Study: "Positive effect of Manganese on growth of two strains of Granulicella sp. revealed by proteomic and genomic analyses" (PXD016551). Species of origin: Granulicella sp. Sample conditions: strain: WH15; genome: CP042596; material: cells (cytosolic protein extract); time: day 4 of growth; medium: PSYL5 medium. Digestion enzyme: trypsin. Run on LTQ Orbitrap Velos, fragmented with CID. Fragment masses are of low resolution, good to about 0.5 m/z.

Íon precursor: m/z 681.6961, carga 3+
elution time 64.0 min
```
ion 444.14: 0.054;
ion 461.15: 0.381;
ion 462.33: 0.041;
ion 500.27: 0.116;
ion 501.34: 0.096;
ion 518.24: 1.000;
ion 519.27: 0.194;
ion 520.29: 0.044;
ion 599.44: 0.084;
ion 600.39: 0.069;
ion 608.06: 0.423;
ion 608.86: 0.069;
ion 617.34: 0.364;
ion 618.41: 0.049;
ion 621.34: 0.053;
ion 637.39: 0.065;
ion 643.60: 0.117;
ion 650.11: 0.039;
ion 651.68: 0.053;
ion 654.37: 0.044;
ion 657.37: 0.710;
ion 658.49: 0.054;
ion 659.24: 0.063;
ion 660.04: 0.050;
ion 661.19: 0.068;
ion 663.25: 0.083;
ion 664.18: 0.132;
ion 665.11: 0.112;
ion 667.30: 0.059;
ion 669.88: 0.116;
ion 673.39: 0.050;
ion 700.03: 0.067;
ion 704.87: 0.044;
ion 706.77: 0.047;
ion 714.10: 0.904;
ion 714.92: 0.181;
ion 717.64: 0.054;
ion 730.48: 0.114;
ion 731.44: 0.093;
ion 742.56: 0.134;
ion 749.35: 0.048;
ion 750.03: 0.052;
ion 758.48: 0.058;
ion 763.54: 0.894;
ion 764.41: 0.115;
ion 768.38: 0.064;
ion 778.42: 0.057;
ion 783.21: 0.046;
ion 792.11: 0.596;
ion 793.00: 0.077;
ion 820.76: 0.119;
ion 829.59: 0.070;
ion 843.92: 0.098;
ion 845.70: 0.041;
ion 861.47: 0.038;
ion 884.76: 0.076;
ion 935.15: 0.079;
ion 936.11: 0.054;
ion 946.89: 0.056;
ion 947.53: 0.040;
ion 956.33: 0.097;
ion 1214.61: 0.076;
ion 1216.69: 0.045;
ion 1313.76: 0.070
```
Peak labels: y4 at 461.15 | y4 isotope at 462.33 | y5-H2O at 500.27 | y5 at 518.24 | y5 isotope at 519.27 | b12++ at 608.06 | y6 at 617.34 | y6 isotope at 618.41 | y12++ or y19+++ at 643.60 | b13++ at 657.37 | b14++ at 714.10 | y7 at 730.48 | b8 at 758.48 | b15++ at 763.54 | b16++ at 792.11 | b17++ at 820.76 | y8 at 829.59 | y16++ at 843.92 | b19++ at 935.15 | b12 at 1214.61 | b13 at 1313.76
Likeliest peptide: DAGIDASKIDEVVLVGGQTR - 0.99
Elemental formula: C86H147N25O32; Calculated mass: 2042.0644 Da; Share of listed intensity explained: 68%; Protein match: Chaperone protein DnaK (dnaK, A0A7W7ZFR0); Residues: 320-339; Measured neutral mass: 2042.066 Da; Stretches of unproven order: D1-I4, D5-K8, I9-V12, Q18-T19